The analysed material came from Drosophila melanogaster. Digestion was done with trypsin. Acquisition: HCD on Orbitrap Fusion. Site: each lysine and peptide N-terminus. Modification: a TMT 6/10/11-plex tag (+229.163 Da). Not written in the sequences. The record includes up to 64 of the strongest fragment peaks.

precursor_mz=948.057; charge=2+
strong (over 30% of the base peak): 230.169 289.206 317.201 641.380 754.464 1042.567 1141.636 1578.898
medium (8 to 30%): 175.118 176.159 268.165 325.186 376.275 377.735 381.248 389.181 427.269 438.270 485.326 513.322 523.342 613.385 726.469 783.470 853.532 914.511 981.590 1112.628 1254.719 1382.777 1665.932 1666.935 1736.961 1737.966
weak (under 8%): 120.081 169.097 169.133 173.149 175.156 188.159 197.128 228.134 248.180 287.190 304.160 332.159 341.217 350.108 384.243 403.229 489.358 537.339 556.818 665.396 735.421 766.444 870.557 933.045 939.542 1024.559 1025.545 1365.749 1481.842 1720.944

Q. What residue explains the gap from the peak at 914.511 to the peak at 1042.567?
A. For a gap of 128.056, the match is glutamine (Q), with residue mass 128.059.

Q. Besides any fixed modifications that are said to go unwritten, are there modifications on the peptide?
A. None to report.

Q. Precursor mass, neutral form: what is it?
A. That works out to 1894.099 Da: (m/z − 1.00728) × 2.

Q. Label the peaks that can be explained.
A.
tag ion 230.169
b1 317.201
b4 641.380
y14 1578.898
b5 754.464
y10 1141.636
y9 1042.567
a1 289.206
y7 783.470
y1 175.118
y11 1254.719
b7 981.590
internal-PVQ 325.186
b6 853.532
b3 513.322
b8 1112.628
y8 914.511
a3 485.326
y12 1382.777
internal-PVQL 438.270
a4 613.385
internal-PAV 268.165
internal-PAVI 381.248
a5 726.469
p-17^2+ 939.542
y13 1481.842
y7-17 766.444
y3 403.229
internal-PVQLV 537.339
internal-PA 169.097
y9-17 1025.545
y12-17 1365.749
internal-PVQLVQ 665.396
internal-VQL 341.217
internal-PV-28 169.133
internal-VQ 228.134
internal-PV 197.128
y2 304.160
y9-18 1024.559

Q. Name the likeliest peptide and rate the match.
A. SPVQLVQMPAVIVER
Certainty: 90%